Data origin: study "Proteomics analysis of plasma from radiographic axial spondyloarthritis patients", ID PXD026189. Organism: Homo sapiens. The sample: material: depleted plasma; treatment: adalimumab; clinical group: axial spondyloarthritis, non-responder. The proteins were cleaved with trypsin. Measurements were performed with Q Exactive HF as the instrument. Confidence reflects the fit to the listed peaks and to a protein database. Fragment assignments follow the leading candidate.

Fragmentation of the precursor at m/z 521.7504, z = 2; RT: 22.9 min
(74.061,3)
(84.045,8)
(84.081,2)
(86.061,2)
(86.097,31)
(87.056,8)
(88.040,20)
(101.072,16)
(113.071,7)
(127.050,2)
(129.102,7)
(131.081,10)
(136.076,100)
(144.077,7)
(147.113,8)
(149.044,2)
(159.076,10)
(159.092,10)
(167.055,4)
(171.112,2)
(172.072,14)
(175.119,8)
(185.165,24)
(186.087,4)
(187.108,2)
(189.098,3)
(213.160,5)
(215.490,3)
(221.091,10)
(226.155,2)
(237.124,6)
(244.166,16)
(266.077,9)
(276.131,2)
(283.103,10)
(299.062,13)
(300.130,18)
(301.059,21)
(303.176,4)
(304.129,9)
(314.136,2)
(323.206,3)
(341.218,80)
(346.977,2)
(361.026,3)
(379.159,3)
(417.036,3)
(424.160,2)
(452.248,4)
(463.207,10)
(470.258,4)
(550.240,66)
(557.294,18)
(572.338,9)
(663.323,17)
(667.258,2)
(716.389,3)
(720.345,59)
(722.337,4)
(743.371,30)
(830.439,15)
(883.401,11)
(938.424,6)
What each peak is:
- y(1) +K, 147.113
- y(2) +P, 244.166
- y(3) +P, 341.218
- y(4) +E, 470.258
- y(5) +S, 557.294
- y(6) +W, 743.371
- b(2) +NG, 172.072
- b(3) +Q, 300.130
- y(1)-H2O, 129.102
- y(2)-H2O, 226.155
- y(3)-H2O, 323.206
- y(4)-H2O, 452.248
- b(3)-NH3, 283.103
- a(1), 87.056
- a(2), 144.077
- int SEP, 314.136
- imm. E-H2O, 84.045
- imm. K-NH3, 84.081
- imm. Q, 101.072
- imm. W, 159.092
Sequence: NGQWSEPPK
Conf.: secure, 99%
Mods: none | Monoisotopic mass: 1041.4880 Da | Precursor error: -1.6 ppm | Backbone bonds with an ion: 7 of 8 | Measured neutral mass: 1041.486 Da | Residues the ladder does not order: N1-G2